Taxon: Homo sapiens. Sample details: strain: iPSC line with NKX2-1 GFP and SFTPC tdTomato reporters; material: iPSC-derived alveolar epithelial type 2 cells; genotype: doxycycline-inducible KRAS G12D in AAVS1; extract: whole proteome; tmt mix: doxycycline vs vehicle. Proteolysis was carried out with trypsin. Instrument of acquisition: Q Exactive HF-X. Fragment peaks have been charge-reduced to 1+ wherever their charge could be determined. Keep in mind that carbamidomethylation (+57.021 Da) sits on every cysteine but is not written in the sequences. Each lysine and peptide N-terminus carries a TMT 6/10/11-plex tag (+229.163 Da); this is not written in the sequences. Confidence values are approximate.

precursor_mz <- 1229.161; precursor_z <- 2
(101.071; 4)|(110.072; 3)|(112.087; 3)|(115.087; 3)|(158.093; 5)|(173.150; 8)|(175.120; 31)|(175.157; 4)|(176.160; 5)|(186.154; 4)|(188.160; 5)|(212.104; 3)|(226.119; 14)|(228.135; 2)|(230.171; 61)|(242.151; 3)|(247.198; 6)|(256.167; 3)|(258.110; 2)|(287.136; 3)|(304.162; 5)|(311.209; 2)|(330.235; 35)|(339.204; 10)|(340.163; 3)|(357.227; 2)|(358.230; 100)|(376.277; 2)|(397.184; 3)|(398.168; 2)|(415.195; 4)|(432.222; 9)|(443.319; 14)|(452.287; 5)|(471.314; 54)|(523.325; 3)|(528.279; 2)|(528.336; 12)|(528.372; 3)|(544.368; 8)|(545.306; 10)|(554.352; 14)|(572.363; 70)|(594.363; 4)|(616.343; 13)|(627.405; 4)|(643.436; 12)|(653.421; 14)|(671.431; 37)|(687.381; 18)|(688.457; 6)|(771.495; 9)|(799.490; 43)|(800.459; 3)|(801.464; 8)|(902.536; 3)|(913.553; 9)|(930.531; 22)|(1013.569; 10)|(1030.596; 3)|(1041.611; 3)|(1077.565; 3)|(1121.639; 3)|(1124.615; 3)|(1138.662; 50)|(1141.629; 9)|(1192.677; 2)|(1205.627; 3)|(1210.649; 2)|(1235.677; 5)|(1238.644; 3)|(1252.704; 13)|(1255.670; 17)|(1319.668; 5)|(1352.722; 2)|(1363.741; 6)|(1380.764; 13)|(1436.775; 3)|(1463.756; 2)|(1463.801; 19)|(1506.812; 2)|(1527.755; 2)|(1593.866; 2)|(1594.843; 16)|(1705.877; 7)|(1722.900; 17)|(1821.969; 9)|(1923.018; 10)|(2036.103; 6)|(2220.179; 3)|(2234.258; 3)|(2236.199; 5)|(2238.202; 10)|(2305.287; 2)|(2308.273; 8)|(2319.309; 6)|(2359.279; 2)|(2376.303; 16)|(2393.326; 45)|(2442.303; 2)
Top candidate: QLTVQMM[+15.9949]QNPQILAALQER
How sure: high, 95%
Chemical formula: C102[13C]4H182N29[15N]O32S2; Theoretical neutral mass: 2456.3082 Da; Matched intensity: 81%; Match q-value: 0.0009; Organism: Homo sapiens; Precursor neutral mass: 2456.307 Da
Peak labels: 175.120 [y1+ +R], 304.162 [y2+ +E], 432.222 [y3+ +Q], 545.306 [y4+ +L], 616.343 [y5+ +A], 687.381 [y6+ +A], 800.459 [y7+ +L], 913.553 [y8+ +I], 1041.611 [y9+ +Q], 1138.662 [y10+ +P], 1252.704 [y11+ +N], 1380.764 [y12+ +Q], 358.230 [b1+ +Q], 471.314 [b2+ +L], 572.363 [b3+ +T], 671.431 [b4+ +V], 799.490 [b5+ +Q], 930.531 [b6+ +M], 1077.565 [b7+ +M[+15.9949]], 1205.627 [b8+ +Q], 1319.668 [b9+ +N], 158.093 [y1-NH3+], 287.136 [y2-NH3+], 415.195 [y3-NH3+], 528.279 [y4-NH3+], 1121.639 [y10-NH3+], 1235.677 [y11-NH3+], 1363.741 [y12-NH3+], 1463.801 [y13-CH4SO+], 1594.843 [y14-CH4SO+], 1722.900 [y15-CH4SO+], 1821.969 [y16-CH4SO+], 1923.018 [y17-CH4SO+], 2036.103 [y18-CH4SO+], 554.352 [b3-H2O+], 653.421 [b4-H2O+], 1013.569 [b7-CH4SO+], 1141.629 [b8-CH4SO+], 1255.670 [b9-CH4SO+], 1352.722 [b10-CH4SO+], 1527.755 [b11-NH3+], 1593.866 [b12-CH4SO+], 330.235 [a1+], 443.319 [a2+], 544.368 [a3+], 643.436 [a4+], 771.495 [a5+], 902.536 [a6+], 212.104 [internal-NP], 226.119 [internal-PQ], 228.135 [internal-VQ], 242.151 [internal-QI], 256.167 [internal-LAA], 258.110 [internal-QE], 339.204 [internal-PQI], 340.163 [internal-QNP], 452.287 [internal-PQIL], 523.325 [internal-PQILA], 594.363 [internal-PQILAA], 101.071 [Q immonium], 112.087 [R-NH3 immonium], 230.171 [tag ion]